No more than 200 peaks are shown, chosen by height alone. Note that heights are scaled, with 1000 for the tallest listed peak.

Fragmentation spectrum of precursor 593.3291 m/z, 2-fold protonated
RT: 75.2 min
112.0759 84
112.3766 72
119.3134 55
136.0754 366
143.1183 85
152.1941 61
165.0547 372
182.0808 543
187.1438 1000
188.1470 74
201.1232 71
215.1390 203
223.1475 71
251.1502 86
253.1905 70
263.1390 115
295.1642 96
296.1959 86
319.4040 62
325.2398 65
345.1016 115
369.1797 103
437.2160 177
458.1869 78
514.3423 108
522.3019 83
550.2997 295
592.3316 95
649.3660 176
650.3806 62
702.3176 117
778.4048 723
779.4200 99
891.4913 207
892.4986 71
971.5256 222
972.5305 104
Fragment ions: 182.0808 is y1, 295.1642 is y2, 437.2160 is b4, 550.2997 is b5, 649.3660 is b6, 778.4048 is b7, 891.4913 is b8, 522.3019 is a5, 251.1502 is internal IH, 136.0754 is immonium Y, 892.4986 is b8 M+1
Best candidate: ADIHLVELLY 99%
Chemical formula: C56H88N12O16
Monoisotopic mass: 1184.6441 Da
Precursor mass error: -0.4 ppm
Matched intensity: 44%
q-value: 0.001
Neutral mass: 1184.644 Da
Peptide ends: one end was not made by the enzyme
Order taken from the database: A1-H4

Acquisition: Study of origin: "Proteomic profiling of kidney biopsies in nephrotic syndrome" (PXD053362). Material from Homo sapiens was analysed. Proteolysis was carried out with trypsin. Acquisition details: instrument Orbitrap Exploris 480, fragmentation HCD.